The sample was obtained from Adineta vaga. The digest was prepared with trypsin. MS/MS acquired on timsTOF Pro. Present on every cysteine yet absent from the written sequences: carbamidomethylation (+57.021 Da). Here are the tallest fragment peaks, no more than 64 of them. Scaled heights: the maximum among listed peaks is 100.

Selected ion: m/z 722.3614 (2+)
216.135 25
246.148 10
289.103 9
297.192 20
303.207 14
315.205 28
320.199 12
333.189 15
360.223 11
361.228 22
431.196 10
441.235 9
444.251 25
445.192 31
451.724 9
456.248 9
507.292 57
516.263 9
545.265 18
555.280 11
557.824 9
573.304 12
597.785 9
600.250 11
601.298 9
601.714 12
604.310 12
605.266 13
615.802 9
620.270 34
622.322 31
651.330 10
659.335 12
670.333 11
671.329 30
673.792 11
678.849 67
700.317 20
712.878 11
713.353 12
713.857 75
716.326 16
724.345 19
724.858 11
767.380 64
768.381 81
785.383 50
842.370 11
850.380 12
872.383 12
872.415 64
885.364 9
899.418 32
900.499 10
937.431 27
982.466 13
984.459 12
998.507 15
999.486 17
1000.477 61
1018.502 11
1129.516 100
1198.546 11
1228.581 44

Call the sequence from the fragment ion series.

The precursor sits at m/z 722.3614 with charge 2+, so the neutral mass is 1442.708 Da.

Take water plus a proton (19.018) as the start and read the y series from the C-terminus:
y(n) 303.207: +284.189 = a mass that would fit K + R
y(n) 360.223: +57.016 = G
y(n) 507.292: +147.069 = F
y(n) 622.322: +115.030 = D
y(n) 785.383: +163.061 = Y
y(n) 872.415: +87.032 = S
y(n) 1000.477: +128.062 = Q
y(n) 1129.516: +129.039 = E
y(n) 1228.581: +99.065 = V
From the final y ion to the full peptide (MH+): 215.13 = a mass that would fit K + S

b ions read from the N-terminal end; the starting point is a proton (1.007):
b2 216.135: +215.128 = a mass that would fit K + S
b3 315.205: +99.070 = V
b4 444.251: +129.046 = E
b6 659.335: +215.084 = a mass that would fit N + T, or Q + S
b8 937.431: +278.096 = a mass that would fit D + Y, or F + M
b(n) 1198.546: +261.115 = a mass that would fit F + N
Between the last b ion and the whole peptide (MH+ - H2O): 227.16 = a mass that would fit K + V

Given the precursor mass, the b ion at 1198.546 and the y ion at 303.207 break bonds that are 57.03 apart: G

Together the steps give [215.128]VEQSYDFGG[227.16], with each open stretch written as its mass.

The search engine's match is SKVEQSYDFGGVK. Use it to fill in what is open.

215.128: SK, 215.127 by calculation
227.16: VK, 227.163 by calculation
Peptide mass: 1442.704 Da (calculated).

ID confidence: 0.99
Marked peaks:
| m/z | ion |
|---|---|
| 1129.52 | y10 |
| 713.86 | precursor-17^2 |
| 678.85 | y12^2 |
| 767.38 | y7-18 |
| 872.42 | y8 |
| 1000.48 | y9 |
| 507.29 | y5 |
| 785.38 | y7 |
| 1228.58 | y11 |
| 622.32 | y6 |
| 315.21 | b3 |
| 937.43 | b8 |
| 216.14 | b2 |
| 444.25 | b4 |
| 297.19 | b3-18 |
| 303.21 | y3 |
| 982.47 | y9-18 |
| 713.35 | precursor-18^2 |
| 659.34 | b6 |
| 604.31 | y6-18 |
| 360.22 | y4 |
| 1198.55 | b11 |
| 670.33 | y12-17^2 |
| 555.28 | b5-17 |